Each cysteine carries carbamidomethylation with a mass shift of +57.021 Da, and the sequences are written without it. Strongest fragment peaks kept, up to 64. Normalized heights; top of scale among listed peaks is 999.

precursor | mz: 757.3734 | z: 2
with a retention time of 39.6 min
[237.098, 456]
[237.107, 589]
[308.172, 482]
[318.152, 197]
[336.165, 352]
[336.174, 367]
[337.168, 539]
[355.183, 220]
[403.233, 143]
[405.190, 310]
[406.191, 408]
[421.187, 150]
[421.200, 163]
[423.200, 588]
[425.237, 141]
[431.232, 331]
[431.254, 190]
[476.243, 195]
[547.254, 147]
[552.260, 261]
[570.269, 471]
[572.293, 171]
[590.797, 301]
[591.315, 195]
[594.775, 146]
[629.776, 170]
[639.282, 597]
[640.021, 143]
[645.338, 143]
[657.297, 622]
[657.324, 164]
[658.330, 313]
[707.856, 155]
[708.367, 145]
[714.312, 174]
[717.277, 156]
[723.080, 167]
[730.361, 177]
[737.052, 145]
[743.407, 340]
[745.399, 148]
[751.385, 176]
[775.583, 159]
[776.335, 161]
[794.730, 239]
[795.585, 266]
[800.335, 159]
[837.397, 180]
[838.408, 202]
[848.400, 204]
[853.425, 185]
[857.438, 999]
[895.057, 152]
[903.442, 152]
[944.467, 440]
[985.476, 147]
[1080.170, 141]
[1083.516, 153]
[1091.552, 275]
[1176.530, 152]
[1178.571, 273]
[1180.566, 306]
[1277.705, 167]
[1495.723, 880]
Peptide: [Formyl]-AHVSFSPTLDQQR
Match confidence: 80%
Annotation:
y3 431.232
y7 857.438
y8 944.467
y9 1091.552
y10 1178.571
y12^2 707.856
b2 237.098
b3 336.165
b4 423.200
b5 570.269
b6 657.297
b10 1083.516
b3-18 318.152
b4-18 405.190
b5-18 552.260
b6-18 639.282
b8-18 837.397
a3 308.172

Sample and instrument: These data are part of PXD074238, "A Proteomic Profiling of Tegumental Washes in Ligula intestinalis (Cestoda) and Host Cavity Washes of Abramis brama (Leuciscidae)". Experimental condition: extract: PBS wash with protease inhibitors. Digestion was done with trypsin. Acquisition instrument: timsTOF Pro.